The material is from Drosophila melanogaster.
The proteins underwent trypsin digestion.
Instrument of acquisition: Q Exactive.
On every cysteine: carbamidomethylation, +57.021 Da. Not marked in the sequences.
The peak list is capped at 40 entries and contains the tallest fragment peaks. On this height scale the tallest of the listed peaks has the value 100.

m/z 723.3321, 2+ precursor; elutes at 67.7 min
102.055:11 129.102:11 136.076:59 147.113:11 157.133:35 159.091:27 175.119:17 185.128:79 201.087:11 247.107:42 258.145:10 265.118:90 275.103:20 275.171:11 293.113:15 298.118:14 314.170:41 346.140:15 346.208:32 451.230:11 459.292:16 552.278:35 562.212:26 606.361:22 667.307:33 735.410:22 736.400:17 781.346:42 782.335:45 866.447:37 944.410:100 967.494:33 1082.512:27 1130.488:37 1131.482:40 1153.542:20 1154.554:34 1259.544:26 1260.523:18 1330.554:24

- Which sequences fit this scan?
  - EYADTMEFLAQK	99%

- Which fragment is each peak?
  147.113 is y1 +K; 275.171 is y2 +Q; 346.208 is y3 +A; 459.292 is y4 +L; 606.361 is y5 +F; 735.410 is y6 +E; 866.447 is y7 +M; 967.494 is y8 +T; 1082.512 is y9 +D; 293.113 is b2 +EY; 129.102 is y1-H2O; 258.145 is y2-NH3; 275.103 is b2-H2O; 346.140 is b3-H2O; 562.212 is b5-H2O; 102.055 is a1; 265.118 is a2; 136.076 is immonium Y
Further peaks fit a co-eluting peptide: IAEWYNDTFER, charge 2, m/z 722.33; its peaks: 175.119 is y1; 185.128 is b2; 314.170 is b3; 451.230 is y3; 552.278 is y4; 667.307 is y5; 781.346 is y6; 944.410 is y7; 1130.488 is y8